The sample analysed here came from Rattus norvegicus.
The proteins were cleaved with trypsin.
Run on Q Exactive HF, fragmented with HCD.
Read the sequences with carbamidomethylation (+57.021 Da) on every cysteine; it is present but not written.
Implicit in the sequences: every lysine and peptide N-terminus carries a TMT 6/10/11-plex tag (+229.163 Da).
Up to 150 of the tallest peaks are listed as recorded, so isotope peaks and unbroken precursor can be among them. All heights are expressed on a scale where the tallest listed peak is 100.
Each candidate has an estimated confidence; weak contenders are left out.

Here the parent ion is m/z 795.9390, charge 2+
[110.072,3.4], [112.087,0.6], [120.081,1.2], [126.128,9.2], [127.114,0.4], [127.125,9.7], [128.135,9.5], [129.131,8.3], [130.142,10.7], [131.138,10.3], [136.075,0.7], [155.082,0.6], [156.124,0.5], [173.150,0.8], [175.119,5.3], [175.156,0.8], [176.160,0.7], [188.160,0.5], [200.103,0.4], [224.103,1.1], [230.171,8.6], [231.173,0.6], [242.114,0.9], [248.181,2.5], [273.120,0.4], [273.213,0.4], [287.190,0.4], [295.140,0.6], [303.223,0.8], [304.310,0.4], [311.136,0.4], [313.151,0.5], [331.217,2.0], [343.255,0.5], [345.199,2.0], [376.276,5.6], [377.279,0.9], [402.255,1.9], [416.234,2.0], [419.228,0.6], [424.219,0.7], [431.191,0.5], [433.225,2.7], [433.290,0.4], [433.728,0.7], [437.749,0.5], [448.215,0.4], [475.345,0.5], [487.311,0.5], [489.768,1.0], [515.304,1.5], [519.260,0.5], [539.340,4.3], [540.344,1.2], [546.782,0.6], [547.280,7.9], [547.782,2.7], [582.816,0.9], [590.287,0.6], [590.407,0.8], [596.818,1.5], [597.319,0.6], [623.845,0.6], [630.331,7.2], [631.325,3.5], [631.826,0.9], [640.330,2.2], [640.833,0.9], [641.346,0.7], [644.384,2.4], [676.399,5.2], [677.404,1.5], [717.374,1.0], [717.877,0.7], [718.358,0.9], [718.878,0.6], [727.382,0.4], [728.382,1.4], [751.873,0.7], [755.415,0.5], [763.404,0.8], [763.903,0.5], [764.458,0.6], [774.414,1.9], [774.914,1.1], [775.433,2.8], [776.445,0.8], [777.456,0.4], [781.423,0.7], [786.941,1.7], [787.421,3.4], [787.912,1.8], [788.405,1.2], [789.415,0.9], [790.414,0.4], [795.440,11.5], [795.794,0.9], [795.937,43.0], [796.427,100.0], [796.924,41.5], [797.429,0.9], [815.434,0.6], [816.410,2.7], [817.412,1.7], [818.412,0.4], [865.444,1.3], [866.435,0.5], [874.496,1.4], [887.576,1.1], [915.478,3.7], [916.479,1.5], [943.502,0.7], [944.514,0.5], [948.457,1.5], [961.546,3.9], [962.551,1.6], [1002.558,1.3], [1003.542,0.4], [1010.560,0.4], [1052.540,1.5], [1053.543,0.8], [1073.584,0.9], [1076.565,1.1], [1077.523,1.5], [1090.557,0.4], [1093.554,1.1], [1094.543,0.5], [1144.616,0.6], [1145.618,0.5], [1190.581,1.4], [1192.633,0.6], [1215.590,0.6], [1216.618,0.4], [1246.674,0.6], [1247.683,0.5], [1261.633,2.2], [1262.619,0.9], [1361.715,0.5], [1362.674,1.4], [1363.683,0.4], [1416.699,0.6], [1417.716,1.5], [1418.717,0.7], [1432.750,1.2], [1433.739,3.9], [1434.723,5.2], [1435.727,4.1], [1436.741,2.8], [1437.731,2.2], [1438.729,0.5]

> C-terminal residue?
Residue: lysine (K).

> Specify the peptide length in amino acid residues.
It contains 9 residues.

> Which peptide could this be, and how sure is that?
DAVDWVHYK
How sure: 0.99

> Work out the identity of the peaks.
795.937 precursor++; 130.142 reporter; 131.138 reporter; 127.125 reporter; 128.135 reporter; 126.128 reporter; 230.171 tag ion; 129.131 reporter; 630.331 b4; 376.276 y1; 676.399 y3; 539.340 y2; 961.546 y5; 915.478 b6; 787.421 precursor-NH3++; 110.072 immonium H; 816.410 b5; 345.199 b1; 416.234 b2; 786.941 precursor-H2O++; 962.551 y5 isotope; 515.304 b3; 1052.540 b7; 916.479 b6 isotope; 677.404 y3 isotope; 540.344 y2 isotope; 1076.565 y6; 377.279 y1 isotope; 1053.543 b7 isotope; 136.075 immonium Y; 1215.590 b8; 1246.674 y8; 623.845 y8++; 231.173 tag ion isotope; 1247.683 y8 isotope; 487.311 a3
Looks chimeric with: TALEMVQAAGTDR, 2+, precursor 796.42. Ions: 175.119 y1; 402.255 b2; 448.215 y4; 590.287 y6; 644.384 b4; 817.412 y8; 874.496 b6; 948.457 y9; 1073.584 b8; 1190.581 y11; 1417.716 b12